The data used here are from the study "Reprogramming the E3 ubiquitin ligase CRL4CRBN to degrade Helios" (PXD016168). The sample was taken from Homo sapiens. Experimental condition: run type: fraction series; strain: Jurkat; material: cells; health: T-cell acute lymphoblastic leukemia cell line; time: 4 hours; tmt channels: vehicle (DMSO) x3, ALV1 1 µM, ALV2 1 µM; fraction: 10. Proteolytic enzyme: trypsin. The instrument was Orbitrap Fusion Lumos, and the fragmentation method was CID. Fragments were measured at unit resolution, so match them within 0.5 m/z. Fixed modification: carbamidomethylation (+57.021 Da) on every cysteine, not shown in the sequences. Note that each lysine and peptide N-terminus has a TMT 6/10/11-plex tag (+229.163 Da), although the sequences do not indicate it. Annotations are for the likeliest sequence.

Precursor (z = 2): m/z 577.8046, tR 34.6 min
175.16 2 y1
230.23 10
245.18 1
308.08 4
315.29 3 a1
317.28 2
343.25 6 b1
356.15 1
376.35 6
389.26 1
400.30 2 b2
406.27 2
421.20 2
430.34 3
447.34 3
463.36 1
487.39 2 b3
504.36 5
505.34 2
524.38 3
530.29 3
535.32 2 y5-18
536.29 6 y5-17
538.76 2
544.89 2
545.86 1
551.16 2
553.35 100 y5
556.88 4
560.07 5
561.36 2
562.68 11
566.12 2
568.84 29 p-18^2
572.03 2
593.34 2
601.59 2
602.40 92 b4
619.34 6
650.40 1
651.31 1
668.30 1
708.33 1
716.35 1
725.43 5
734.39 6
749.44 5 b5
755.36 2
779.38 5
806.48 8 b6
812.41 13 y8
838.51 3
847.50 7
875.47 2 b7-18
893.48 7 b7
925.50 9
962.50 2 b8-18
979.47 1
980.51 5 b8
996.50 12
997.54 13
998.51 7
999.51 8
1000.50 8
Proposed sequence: LGSDFGSSR
ID confidence: near certain, 99%
Molecular formula: C46[13C]4H80N13[15N]O17
Precursor mass error: +1.4 ppm
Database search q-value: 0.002
From protein: Interferon regulatory factor 2-binding protein 2 (IRF2BP2, Q7Z5L9)
Protein positions: 129-137
Species: Homo sapiens
Precursor neutral mass: 1153.595 Da
Order taken from the database: none